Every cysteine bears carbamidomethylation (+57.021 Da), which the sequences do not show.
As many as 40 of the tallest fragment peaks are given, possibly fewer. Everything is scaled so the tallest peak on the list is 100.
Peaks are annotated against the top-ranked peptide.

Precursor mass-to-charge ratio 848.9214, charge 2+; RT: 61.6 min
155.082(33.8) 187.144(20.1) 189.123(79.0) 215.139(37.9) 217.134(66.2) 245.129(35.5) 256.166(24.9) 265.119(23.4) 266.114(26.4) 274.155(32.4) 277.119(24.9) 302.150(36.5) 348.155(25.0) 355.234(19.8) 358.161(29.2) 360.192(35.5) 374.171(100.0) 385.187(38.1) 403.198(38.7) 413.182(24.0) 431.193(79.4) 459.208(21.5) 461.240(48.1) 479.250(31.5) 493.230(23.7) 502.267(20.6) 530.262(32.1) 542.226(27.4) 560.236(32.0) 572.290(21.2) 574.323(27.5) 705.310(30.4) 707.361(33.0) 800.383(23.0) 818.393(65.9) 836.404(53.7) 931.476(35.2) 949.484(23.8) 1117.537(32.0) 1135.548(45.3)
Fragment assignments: 189.123 y2, 215.139 b2, 479.250 b4, 707.361 b6, 836.404 b7, 949.484 b8, 1135.548 b10, 360.192 b3-H2O, 461.240 b4-H2O, 574.323 b5-H2O, 818.393 b7-H2O, 931.476 b8-H2O, 1117.537 b10-H2O, 187.144 a2, 302.150 int. GPF, 358.161 int. LDE, 374.171 int. PFE, 431.193 int. EGPF, 459.208 int. TLDE, 493.230 int. YTLD
Best match: LTYTLDEIEGPFEVA
Chance of being right: 0.99
Formula: C78H117N15O27 | Theoretical neutral mass: 1695.8243 Da | Mass error: +2.3 ppm | Share of listed intensity explained: 59% | Cleavages seen: 7 of 14 | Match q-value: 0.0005 | Protein match: Oxygen-evolving enhancer protein 1-1, chloroplastic (PSBO1, P23321) | Protein positions: 167-181 | Termini: one end was not made by the enzyme | Residues whose order the peaks leave open: L1-T2, Y3-T4, L5-D6, E9-G10, P11-E13, V14-A15

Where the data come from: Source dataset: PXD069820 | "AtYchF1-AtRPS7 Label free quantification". Organism(s): Arabidopsis thaliana. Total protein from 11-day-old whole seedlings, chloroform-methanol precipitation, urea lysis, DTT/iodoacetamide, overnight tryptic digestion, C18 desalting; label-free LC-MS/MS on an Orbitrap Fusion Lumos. Conditions of this sample: material: whole seedlings; time: 11 days old. Enzyme used for proteolysis: trypsin. Run on Orbitrap Fusion Lumos, fragmented with HCD.